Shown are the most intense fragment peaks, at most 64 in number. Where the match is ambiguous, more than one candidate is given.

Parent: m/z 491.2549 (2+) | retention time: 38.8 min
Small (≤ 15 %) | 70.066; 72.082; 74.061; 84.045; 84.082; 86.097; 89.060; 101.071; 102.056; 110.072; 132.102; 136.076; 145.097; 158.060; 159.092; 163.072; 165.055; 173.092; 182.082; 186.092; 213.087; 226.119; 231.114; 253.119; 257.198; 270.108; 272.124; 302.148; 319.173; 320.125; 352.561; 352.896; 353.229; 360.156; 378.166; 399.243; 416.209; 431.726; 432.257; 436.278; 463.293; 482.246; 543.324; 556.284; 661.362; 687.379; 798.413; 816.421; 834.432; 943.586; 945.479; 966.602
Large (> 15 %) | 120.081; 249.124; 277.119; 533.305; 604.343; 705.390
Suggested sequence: FETATLRSG, probability 0.99
Molecular formula: C42H68N12O15
Monoisotopic mass: 980.4927 Da
Mass error: +2.6 ppm
Explained intensity: 72%
Backbone bonds with an ion: 7 of 8
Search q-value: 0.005
From protein: Endoplasmin (HSP90B1, P14625)
Residues: 718-726
Protein's organism: Homo sapiens
Explained peaks:
m/z 74.061: immonium T
m/z 84.045: immonium E-H2O
m/z 86.097: immonium L/I
m/z 102.056: immonium E
m/z 120.081: immonium F
m/z 145.097: int. TA-CO
m/z 163.072: y2
m/z 173.092: int. TA
m/z 249.124: a2
m/z 277.119: b2
m/z 302.148: y3-NH3
m/z 319.173: y3
m/z 360.156: b3-H2O
m/z 378.166: b3
m/z 432.257: y4
m/z 482.246: parent-H2O^2
m/z 533.305: y5
m/z 604.343: y6
m/z 687.379: y7-H2O
m/z 705.390: y7
m/z 816.421: y8-H2O
m/z 834.432: y8

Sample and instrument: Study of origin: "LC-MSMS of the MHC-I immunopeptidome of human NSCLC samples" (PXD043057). Sample species: Homo sapiens. Sample conditions: material: lung tumor tissue; clinical group: non-small cell lung carcinoma; extract: MHC class I immunoprecipitation (W6/32), eluted peptides. The spectra come from peptides that were not subjected to protease digestion. Data acquired on orbitrap.